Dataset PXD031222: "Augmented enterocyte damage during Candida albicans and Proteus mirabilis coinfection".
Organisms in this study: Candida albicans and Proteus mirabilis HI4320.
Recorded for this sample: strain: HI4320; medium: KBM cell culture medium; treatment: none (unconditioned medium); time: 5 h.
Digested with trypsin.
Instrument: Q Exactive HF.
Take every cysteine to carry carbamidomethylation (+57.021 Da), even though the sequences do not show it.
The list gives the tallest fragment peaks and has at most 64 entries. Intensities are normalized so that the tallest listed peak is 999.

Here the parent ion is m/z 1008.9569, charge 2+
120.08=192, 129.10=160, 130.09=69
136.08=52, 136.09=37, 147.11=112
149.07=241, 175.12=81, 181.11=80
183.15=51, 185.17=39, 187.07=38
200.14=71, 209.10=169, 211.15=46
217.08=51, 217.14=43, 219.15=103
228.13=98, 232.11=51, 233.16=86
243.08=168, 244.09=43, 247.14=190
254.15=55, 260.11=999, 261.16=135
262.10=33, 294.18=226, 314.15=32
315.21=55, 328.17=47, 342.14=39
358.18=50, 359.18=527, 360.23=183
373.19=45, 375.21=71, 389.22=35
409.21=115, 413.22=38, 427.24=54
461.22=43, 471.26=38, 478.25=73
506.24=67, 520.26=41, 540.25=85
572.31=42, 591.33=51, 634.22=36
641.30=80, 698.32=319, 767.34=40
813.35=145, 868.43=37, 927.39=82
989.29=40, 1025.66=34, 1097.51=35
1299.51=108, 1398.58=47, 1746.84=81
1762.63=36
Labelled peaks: y1 +K 147.11; y2 +F 294.18; y3 +D 409.21; y4 +M 540.25; y5 +T 641.30; y6 +G 698.32; y7 +N(+0.98) 813.35; y8 +N 927.39; y12 1299.51; y13 +V 1398.58; b2 +MQ 260.11; b3 +V 359.18; b4 +F 506.24; y1-H2O 129.10; y1-NH3 130.09; b2-NH3 243.08; b3-NH3 342.14; a2 232.11; a4 478.25; int(GE) 187.07; int(QV-CO) 200.14; int(VF-CO) 219.15; int(QV) 228.13; int(FL-CO) 233.16; int(EN) 244.09; int(VF) 247.14; int(FL) 261.16; int(VFL) 360.23; int(QVF) 375.21; imm(F) 120.08
Hits:
  MQVFLVGGEENN(+0.98)GTMDFK | almost certain
Calculated mass: 2015.8969 Da; Bonds covered: 13 of 17; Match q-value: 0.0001; Measured neutral mass: 2015.899 Da; Residues the ladder does not order: M1-Q2, G7-E10